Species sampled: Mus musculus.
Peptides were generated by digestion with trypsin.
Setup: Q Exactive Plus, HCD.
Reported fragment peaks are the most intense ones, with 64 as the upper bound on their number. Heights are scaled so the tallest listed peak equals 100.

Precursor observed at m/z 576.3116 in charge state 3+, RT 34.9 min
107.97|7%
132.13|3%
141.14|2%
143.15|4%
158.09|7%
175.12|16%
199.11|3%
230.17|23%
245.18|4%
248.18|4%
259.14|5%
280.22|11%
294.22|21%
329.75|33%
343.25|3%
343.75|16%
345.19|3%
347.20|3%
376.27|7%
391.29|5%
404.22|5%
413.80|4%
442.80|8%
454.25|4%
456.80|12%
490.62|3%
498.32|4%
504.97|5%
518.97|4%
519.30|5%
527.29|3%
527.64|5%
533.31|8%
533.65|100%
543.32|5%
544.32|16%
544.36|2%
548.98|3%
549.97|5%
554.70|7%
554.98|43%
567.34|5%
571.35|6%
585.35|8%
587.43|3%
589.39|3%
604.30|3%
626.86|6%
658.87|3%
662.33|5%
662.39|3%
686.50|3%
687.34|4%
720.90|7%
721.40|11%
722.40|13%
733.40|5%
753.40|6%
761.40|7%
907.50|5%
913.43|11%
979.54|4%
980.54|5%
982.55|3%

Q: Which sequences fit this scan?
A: [TMT6plex]-K[TMT6plex]VPEM[Oxidation]SSM[Oxidation]ATR (good)

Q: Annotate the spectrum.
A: 158.09: y1-NH3; 175.12: y1; 230.17: intact tag; 259.14: y2-NH3; 294.22: b1²⁺; 343.75: b2²⁺; 347.20: y3; 456.80: b4²⁺; 554.98: parent-CH4SO³⁺; 587.43: b1; 604.30: y6-CH4SO; 686.50: b2

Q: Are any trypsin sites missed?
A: Count: 1. Location: after K1.

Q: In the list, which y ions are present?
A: y1 and y3.

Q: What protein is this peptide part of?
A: Inositol hexakisphosphate and diphosphoinositol-pentakisphosphate kinase 2 (Ppip5k2, Q6ZQB6), residues 1046 to 1056.